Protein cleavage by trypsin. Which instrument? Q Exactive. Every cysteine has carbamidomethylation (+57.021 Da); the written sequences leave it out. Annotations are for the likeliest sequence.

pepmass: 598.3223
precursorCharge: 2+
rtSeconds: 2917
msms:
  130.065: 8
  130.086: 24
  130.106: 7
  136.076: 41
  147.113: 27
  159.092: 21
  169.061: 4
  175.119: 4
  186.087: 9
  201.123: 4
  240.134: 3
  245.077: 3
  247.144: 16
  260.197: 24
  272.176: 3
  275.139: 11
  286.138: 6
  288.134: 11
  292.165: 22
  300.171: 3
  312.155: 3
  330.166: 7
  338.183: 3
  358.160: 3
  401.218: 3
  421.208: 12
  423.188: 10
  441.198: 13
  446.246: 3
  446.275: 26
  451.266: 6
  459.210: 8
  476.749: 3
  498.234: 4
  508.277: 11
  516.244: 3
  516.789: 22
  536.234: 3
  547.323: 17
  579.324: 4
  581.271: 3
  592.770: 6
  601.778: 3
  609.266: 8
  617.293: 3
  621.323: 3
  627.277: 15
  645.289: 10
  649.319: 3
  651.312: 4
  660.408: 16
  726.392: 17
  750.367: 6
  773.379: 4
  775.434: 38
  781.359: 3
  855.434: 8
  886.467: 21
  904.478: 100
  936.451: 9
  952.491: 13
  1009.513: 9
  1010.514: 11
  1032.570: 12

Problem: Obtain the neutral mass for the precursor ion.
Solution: With 1.00728 as the proton mass, (m/z − 1.00728) × 2 = 1194.630 Da.

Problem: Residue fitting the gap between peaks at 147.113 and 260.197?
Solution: The residue matching the gap of 113.084 is leucine or isoleucine (L/I), residue mass 113.084.

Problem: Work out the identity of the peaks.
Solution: 147.11 y(1), 260.20 y(2), 446.28 y(3), 547.32 y(4), 660.41 y(5), 775.43 y(6), 904.48 y(7), 1032.57 y(8), 516.79 y(8)++, 292.17 b(2), 421.21 b(3), 536.23 b(4), 649.32 b(5), 750.37 b(6), 936.45 b(7), 130.09 y(1)-NH3, 886.47 y(7)-H2O, 508.28 y(8)-NH3++, 275.14 b(2)-NH3, 621.32 a(5), 245.08 int(ED), 272.18 int(WL-CO), 288.13 int(TW), 300.17 int(WL), 312.16 int(DLT-H2O), 330.17 int(DLT), 358.16 int(EDL), 401.22 int(LTW), 459.21 int(EDLT), 516.24 int(DLTW), 136.08 immonium Y, 159.09 immonium W

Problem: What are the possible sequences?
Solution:
1. YKEDLTWLK [0.99]
Likely interfering peptide: NAGPEFQYIR/2 at m/z 597.80, with 175.12 y(1), 186.09 b(2), 451.27 y(3), 579.32 y(4), 726.39 y(5), 855.43 y(6), 952.49 y(7), 1009.51 y(8)